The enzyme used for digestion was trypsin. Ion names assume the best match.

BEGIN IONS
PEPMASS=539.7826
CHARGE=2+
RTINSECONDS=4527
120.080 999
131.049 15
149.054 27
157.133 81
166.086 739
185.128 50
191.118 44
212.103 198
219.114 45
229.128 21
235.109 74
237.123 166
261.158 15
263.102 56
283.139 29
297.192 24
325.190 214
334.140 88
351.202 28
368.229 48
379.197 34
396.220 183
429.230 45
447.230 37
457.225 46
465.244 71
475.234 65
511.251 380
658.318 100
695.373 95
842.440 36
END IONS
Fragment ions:
| m/z | ion |
|---|---|
| 120.080 | imm F |
| 157.133 | a2 |
| 166.086 | y1 |
| 185.128 | b2 |
| 212.103 | int(PN) |
| 219.114 | y2-H2O |
| 235.109 | int(DF-CO) |
| 237.123 | y2 |
| 263.102 | int(DF) |
| 283.139 | int(APN) |
| 334.140 | int(ADF) |
| 368.229 | a4 |
| 379.197 | b4-NH3 |
| 396.220 | b4 |
| 511.251 | int(PNLAD) |
| 658.318 | int(PNLADF) |
| 695.373 | b7 |
| 842.440 | b8 |
Candidates:
#1 IAPNLADFAF [0.99]
Chemical formula: C52H75N11O14
Precursor mass error: +1.1 ppm
Explained intensity: 84%
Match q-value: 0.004
Stretches of unproven order: I1-A2, P3-N4, L5-D7